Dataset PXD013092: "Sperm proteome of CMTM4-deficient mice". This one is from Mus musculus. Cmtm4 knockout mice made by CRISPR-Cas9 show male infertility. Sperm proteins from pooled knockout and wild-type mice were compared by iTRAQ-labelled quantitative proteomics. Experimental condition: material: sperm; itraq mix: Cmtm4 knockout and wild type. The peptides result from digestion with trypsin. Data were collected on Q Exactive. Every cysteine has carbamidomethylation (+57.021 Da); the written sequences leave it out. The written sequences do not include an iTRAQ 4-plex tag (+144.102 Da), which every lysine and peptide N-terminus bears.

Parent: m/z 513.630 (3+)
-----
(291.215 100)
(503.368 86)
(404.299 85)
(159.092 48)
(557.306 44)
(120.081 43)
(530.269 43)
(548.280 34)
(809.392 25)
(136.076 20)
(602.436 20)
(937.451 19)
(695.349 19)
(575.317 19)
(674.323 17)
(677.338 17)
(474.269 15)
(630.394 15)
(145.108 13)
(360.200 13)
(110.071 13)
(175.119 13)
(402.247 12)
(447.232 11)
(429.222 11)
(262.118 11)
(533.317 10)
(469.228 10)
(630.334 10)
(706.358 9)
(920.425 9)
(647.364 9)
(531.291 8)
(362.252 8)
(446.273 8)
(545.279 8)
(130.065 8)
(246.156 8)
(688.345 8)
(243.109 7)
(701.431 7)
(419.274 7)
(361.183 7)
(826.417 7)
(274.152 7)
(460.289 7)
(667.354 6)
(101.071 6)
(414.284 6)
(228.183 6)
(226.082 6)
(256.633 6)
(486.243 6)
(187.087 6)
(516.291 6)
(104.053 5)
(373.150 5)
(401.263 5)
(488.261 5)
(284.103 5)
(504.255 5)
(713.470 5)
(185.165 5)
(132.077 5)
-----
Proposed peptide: TNSTFNQVVLK
Confidence in the match: 0.99
Alternatives: none close
Modifications: only the fixed ones; Chemical formula: C63[13C]6H115N17[15N]2O20; Calculated mass: 1537.8708 Da; Backbone bonds with an ion: 10 of 10; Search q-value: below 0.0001; Taxon: Mus musculus
Ion assignments: y1 = 291.215 | y3 = 503.368 | y2 = 404.299 | imm. F = 120.081 | b4-H2O = 530.269 | b4 = 548.280 | b6 = 809.392 | y4 = 602.436 | b7 = 937.451 | b5 = 695.349 | b5-H2O = 677.338 | whole tag = 145.108 | b2 = 360.200 | b3 = 447.232 | b3-H2O = 429.222 | internal-FN = 262.118 | b7-NH3 = 920.425 | y10^2 = 647.364 | b1 = 246.156 | internal-NQ = 243.109 | a5 = 667.354 | imm. Q = 101.071 | y5-NH3 = 713.470